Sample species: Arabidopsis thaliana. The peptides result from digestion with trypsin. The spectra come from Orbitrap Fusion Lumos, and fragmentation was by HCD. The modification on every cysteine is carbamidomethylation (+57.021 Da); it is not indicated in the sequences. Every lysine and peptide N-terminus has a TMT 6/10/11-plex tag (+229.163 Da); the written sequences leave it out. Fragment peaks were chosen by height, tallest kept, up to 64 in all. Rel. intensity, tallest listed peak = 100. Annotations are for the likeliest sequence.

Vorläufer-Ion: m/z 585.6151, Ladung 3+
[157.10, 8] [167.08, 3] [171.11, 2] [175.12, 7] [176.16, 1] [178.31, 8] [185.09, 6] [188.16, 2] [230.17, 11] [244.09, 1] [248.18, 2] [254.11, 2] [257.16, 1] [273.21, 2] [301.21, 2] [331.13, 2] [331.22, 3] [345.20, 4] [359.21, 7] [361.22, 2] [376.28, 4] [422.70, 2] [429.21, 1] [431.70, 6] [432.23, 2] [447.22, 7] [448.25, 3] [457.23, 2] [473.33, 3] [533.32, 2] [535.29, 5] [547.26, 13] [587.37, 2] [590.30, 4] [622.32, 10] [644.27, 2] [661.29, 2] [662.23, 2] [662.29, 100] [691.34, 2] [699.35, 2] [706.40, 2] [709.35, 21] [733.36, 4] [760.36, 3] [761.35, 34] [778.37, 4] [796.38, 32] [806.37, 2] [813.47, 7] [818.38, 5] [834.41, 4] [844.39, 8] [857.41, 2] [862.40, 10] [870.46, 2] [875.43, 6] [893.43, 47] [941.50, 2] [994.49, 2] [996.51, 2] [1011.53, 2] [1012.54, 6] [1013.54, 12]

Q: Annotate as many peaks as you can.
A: y1 175.12, y3 361.22, y4 448.25, y5 535.29, y6 622.32, y7 709.35, y8 796.38, y9 893.43, y9^2+ 447.22, y10 994.49, b1 345.20, b2 432.23, b3 547.26, b4 662.29, b5 761.35, b6 862.40, y2-NH3 257.16, y7-H2O 691.34, y8-H2O 778.37, y9-H2O 875.43, b4-H2O 644.27, b6-H2O 844.39, a5 733.36, a6 834.41, internal PS-CO 157.10, internal PS-H2O 167.08, internal PS 185.09, tag ion 230.17

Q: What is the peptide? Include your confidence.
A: {"DSDDVTPSSSSSSVR": "99%"}

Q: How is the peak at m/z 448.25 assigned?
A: Assignment for m/z 448.25: y4, i.e. the last 4 residues (SSVR), charge 1+.

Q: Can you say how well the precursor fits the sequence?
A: Error in ppm: +3.7 (calculated m/z 585.6129).

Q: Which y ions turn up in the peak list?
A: y1, y3, y4, y5, y6, y7, y8, y9 and y10.

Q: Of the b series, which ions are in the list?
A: b1, b2, b3, b4, b5 and b6.